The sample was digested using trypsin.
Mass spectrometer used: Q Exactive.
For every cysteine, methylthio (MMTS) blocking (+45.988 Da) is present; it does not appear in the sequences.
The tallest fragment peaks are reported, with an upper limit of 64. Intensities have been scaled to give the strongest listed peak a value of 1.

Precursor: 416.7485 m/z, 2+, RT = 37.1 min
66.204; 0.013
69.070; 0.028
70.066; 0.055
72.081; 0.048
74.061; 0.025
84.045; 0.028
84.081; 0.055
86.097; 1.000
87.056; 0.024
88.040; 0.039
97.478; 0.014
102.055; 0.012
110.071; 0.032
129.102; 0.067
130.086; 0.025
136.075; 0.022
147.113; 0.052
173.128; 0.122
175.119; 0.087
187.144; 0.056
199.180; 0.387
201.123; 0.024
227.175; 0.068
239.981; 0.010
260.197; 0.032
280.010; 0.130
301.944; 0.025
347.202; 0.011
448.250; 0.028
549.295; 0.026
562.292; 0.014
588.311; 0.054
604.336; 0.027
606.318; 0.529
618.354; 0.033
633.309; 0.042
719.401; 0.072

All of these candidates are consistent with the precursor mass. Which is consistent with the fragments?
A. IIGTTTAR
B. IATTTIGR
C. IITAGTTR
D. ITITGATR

Answer: A
Counting the matched b and y ions gives 7 for A, 2 for B, 4 for C and 4 for D.

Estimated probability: 99%
Ion assignments:
74.06 imm. T
86.10 imm. L/I
175.12 y1
199.18 a2
227.18 b2
347.20 y3
448.25 y4
549.30 y5
588.31 y6-H2O
606.32 y6
719.40 y7